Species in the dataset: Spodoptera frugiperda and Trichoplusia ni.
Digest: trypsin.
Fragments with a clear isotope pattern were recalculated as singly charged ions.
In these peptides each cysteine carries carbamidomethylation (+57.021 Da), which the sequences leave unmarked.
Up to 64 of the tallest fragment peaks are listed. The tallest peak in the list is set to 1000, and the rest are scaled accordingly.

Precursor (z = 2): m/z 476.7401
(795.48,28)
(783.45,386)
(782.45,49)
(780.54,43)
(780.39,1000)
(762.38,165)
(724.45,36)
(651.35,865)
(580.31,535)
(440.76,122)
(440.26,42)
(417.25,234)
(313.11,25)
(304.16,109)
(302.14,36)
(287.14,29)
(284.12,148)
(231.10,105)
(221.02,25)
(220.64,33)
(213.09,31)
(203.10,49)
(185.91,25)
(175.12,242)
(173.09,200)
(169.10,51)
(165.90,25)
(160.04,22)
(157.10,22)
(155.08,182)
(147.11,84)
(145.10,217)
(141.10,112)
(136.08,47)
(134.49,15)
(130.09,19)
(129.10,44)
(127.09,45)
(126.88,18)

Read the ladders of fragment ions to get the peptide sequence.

Precursor neutral mass is 951.466 Da (m/z 476.7401, charge state 2+).

Starting from water plus a proton (19.018), the y series reads from the C-terminus:
y1 175.12: +156.10 = R
y2 304.16: +129.04 = E
y3 417.25: +113.09 = L/I
y4 580.31: +163.06 = Y
y5 651.35: +71.04 = A
y6 780.39: +129.04 = E
Difference between MH+ and the last y ion: 172.08 = possibly A + T (order not shown)

For the b series, read from the N-terminus and start from a proton (1.007):
b2 173.09: +172.08 = possibly A + T (order not shown)
b3 302.14: +129.05 = E

Together the steps give [gap 172.08]EAYLER, with each open stretch written as its mass. L is written for L/I.

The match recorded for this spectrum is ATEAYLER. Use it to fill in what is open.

172.08: AT, 172.085 by calculation
Peptide mass: 951.466 Da (calculated).

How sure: 99%
Peak identities:
imm. Y 136.08
a2 145.10
b2-H2O 155.08
b2 173.09
y1 175.12
int TE-CO 203.10
int TE-H2O 213.09
int TE 231.10
b3-H2O 284.12
y2-NH3 287.14
b3 302.14
y2 304.16
y3 417.25
y4 580.31
y5 651.35
y6-H2O 762.38
y6 780.39